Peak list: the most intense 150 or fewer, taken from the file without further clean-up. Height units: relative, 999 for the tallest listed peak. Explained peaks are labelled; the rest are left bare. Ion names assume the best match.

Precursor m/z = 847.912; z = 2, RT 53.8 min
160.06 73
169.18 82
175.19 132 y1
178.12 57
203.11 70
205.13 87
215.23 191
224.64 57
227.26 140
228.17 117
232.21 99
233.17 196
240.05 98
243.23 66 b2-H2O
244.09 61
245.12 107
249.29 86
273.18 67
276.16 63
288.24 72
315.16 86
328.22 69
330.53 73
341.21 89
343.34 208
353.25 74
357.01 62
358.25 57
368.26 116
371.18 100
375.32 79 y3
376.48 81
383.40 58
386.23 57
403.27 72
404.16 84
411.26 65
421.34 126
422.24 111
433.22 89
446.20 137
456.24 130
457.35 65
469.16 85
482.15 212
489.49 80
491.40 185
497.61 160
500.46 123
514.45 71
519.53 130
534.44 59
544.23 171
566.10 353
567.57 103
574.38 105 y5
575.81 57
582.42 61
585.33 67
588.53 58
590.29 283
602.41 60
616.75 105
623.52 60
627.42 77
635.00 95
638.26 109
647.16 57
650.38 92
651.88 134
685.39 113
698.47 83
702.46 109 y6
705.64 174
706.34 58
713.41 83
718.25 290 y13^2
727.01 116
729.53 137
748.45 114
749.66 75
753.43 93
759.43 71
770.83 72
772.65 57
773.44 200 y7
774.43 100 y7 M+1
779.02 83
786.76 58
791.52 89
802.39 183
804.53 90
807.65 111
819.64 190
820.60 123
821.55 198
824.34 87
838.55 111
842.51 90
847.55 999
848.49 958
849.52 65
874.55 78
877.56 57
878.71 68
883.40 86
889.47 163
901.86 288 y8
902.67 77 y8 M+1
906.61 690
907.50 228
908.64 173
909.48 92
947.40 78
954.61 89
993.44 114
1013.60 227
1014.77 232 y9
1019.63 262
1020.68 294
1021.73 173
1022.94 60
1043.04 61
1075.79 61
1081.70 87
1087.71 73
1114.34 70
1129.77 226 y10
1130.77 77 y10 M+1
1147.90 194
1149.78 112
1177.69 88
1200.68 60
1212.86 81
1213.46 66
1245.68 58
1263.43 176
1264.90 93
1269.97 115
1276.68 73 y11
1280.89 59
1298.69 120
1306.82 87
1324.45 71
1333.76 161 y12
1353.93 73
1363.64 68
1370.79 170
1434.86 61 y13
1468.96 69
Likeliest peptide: IFTGM(+15.99)DLQAQQAAER
ID confidence: 99%
Modifications: oxidation on M5
Formula: C71H115N21O25S
Theoretical neutral mass: 1693.8094 Da
Matched intensity: 12%
Organism: Deinococcus radiodurans

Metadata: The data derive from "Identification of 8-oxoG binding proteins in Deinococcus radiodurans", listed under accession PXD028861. The biological source of the sample is Deinococcus radiodurans R1 = ATCC 13939 = DSM 20539. Recorded for this sample: strain: R1 (ATCC 13939); material: whole-cell lysate; genotype: wild type; treatment: 8-oxoG-modified RNA bait; medium: TGY; time: harvested at OD600 0.8; extract: RNA affinity pull-down eluate. Digestion: trypsin. Fragmentation mode: HCD. Fragment m/z values are accurate only to about 0.5.